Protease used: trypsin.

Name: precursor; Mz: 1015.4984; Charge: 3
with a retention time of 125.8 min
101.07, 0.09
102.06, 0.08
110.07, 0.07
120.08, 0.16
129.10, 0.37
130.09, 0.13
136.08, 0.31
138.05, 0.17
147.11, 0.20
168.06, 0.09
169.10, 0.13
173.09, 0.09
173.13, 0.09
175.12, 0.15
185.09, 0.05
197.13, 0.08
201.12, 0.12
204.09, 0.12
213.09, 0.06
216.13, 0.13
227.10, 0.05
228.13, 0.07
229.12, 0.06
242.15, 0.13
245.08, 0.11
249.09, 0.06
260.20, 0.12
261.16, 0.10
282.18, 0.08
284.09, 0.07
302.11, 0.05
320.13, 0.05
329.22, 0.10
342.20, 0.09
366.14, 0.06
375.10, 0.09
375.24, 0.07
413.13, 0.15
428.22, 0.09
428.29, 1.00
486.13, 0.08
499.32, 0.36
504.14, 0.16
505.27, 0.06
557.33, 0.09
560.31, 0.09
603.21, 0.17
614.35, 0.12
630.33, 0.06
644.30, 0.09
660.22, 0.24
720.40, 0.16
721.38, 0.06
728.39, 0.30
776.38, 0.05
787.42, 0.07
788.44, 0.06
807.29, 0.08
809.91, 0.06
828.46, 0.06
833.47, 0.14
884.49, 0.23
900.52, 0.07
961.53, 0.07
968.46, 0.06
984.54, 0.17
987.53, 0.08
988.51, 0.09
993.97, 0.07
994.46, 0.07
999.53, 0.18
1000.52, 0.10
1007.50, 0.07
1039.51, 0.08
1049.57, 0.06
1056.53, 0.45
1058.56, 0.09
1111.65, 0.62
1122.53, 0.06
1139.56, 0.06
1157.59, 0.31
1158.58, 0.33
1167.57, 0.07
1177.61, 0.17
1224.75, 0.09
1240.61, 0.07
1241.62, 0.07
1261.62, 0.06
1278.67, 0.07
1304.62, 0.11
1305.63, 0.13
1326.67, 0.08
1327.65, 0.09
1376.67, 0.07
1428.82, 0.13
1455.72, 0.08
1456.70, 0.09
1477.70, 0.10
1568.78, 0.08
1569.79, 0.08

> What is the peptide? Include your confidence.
{"SKIVEYLQSYDEITAM[+15.9949]TGDGVNDAPALK": 0.99}

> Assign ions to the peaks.
101.07 imm. Q, 102.06 imm. E, 129.10 y1-H2O, 130.09 y1-NH3, 136.08 imm. Y, 147.11 y1, 216.13 b2, 260.20 y2, 282.18 internal PAL, 320.13 internal TAM[+15.9949], 329.22 b3, 342.20 internal IVE, 428.29 b4, 499.32 y5, 505.27 internal IVEY, 557.33 b5, 614.35 y6, 644.30 y13-NH3^2, 720.40 b6, 728.39 y7, 776.38 b13-NH3^2, 833.47 b7, 884.49 y9, 961.53 b8, 1039.51 y11-NH3, 1056.53 y11, 1139.56 y12-H2O, 1157.59 y12, 1304.62 y13, 1305.63 y13+i, 1326.67 b11, 1455.72 b12, 1568.78 b13, 1569.79 b13+i

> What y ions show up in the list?
y1, y2, y5, y6, y7, y9, y11, y12 and y13.

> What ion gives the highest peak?
Ion b4 is the peak at m/z 428.29: the first 4 residues (SKIV), charge 1+.

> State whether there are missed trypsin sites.
Cleavage did not occur after K2; the total is 1.

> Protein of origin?
Sarcoplasmic/endoplasmic reticulum calcium ATPase 1 (Atp2a1, Q8R429), residues 685 to 712.